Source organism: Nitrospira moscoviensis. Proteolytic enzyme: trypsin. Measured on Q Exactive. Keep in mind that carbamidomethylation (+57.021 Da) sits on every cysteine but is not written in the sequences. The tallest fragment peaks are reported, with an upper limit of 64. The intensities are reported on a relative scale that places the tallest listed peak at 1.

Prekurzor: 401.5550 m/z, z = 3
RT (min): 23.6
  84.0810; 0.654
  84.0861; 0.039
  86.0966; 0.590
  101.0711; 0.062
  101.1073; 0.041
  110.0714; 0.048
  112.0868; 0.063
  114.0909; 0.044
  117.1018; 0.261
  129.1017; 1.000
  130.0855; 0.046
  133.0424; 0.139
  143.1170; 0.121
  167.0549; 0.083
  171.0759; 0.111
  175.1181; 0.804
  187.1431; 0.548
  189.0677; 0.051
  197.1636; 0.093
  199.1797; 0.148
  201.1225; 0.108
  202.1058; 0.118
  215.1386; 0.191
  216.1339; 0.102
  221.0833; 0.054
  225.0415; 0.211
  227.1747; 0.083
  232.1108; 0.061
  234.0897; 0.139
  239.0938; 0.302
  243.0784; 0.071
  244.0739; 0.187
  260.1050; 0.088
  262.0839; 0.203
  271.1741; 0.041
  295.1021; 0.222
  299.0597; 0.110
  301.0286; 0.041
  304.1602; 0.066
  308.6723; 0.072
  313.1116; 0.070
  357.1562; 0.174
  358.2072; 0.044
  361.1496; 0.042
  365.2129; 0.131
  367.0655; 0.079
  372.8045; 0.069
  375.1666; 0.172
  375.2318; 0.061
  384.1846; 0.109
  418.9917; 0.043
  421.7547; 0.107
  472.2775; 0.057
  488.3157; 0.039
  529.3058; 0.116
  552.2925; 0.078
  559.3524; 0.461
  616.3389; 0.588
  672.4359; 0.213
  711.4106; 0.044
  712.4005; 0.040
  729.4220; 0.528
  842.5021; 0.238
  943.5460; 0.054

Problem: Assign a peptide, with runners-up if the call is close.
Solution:
1. VCTLLSKPER (near certain)

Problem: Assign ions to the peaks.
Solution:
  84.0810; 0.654 K-17 immonium
  84.0861; 0.039 unassigned
  86.0966; 0.590 L/I immonium
  101.0711; 0.062 unassigned
  101.1073; 0.041 K immonium
  110.0714; 0.048 unassigned
  112.0868; 0.063 R-17 immonium
  114.0909; 0.044 unassigned
  117.1018; 0.261 unassigned
  129.1017; 1.000 unassigned
  130.0855; 0.046 unassigned
  133.0424; 0.139 C(cam) immonium
  143.1170; 0.121 unassigned
  167.0549; 0.083 unassigned
  171.0759; 0.111 unassigned
  175.1181; 0.804 y1
  187.1431; 0.548 unassigned
  189.0677; 0.051 unassigned
  197.1636; 0.093 unassigned
  199.1797; 0.148 unassigned
  201.1225; 0.108 unassigned
  202.1058; 0.118 unassigned
  215.1386; 0.191 unassigned
  216.1339; 0.102 unassigned
  221.0833; 0.054 unassigned
  225.0415; 0.211 unassigned
  227.1747; 0.083 unassigned
  232.1108; 0.061 a2
  234.0897; 0.139 unassigned
  239.0938; 0.302 unassigned
  243.0784; 0.071 unassigned
  244.0739; 0.187 unassigned
  260.1050; 0.088 b2
  262.0839; 0.203 unassigned
  271.1741; 0.041 unassigned
  295.1021; 0.222 unassigned
  299.0597; 0.110 unassigned
  301.0286; 0.041 unassigned
  304.1602; 0.066 y2
  308.6723; 0.072 y5^2
  313.1116; 0.070 unassigned
  357.1562; 0.174 int. CTL-18
  358.2072; 0.044 unassigned
  361.1496; 0.042 b3
  365.2129; 0.131 y6^2
  367.0655; 0.079 unassigned
  372.8045; 0.069 unassigned
  375.1666; 0.172 int. CTL
  375.2318; 0.061 unassigned
  384.1846; 0.109 y3-17
  418.9917; 0.043 unassigned
  421.7547; 0.107 y7^2
  472.2775; 0.057 y8^2
  488.3157; 0.039 unassigned
  529.3058; 0.116 y4
  552.2925; 0.078 y9^2
  559.3524; 0.461 unassigned
  616.3389; 0.588 y5
  672.4359; 0.213 unassigned
  711.4106; 0.044 y6-18
  712.4005; 0.040 y6-17
  729.4220; 0.528 y6
  842.5021; 0.238 y7
  943.5460; 0.054 y8

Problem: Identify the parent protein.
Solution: Hypoxanthine phosphoribosyltransferase (hpt, A0A0K2GBF0), residues 124 to 133.

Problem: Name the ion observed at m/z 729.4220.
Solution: Ion y6 is the peak at m/z 729.4220: the last 6 residues (LSKPER), charge 1+.

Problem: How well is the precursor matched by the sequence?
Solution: With a calculated m/z of 401.5569, the error comes to -4.8 ppm.

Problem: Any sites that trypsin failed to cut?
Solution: Missed sites: 0.